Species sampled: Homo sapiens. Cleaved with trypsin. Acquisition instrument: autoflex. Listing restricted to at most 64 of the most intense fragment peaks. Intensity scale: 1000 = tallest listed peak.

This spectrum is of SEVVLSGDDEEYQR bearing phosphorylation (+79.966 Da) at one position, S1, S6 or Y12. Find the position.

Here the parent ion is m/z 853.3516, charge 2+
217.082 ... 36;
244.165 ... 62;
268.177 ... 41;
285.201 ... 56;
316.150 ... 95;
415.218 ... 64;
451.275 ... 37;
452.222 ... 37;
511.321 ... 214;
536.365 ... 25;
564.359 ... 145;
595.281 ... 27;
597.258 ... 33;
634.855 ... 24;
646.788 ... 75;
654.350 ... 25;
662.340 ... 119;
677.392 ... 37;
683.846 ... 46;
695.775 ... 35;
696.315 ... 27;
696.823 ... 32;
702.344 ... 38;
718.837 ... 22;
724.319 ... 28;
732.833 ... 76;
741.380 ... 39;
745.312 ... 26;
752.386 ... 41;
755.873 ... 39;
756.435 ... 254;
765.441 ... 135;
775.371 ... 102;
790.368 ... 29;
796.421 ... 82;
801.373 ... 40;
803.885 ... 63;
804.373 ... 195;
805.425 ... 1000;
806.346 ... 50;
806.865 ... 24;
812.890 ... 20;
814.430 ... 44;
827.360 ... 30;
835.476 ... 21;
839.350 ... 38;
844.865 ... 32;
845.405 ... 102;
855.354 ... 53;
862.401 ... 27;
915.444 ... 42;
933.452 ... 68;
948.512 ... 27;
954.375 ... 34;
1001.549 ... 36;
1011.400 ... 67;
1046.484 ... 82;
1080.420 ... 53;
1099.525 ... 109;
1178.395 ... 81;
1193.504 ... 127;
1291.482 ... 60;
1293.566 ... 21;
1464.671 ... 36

The site turns out to be S6: SEVVLS[Phospho]GDDEEYQR. The modification must be on S6, not on S1, to fit b3+ at 316.150, b4+ at 415.218 and y9+ at 1178.395. y6+ at 839.350, y7+ at 954.375 and y8+ at 1011.400: consistent with S6, not with Y12.

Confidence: 0.99
Peak assignments: 595.281 is y4+, 724.319 is y5+, 839.350 is y6+, 954.375 is y7+, 1011.400 is y8+, 1178.395 is y9+, 1291.482 is y10+, 695.775 is y11++, 745.312 is y12++, 217.082 is b2+, 316.150 is b3+, 415.218 is b4+, 1080.420 is y9-H3PO4+, 1193.504 is y10-H3PO4+, 597.258 is y10-H3PO4++, 646.788 is y11-H3PO4++, 696.315 is y12-H3PO4++, 654.350 is b7-H3PO4+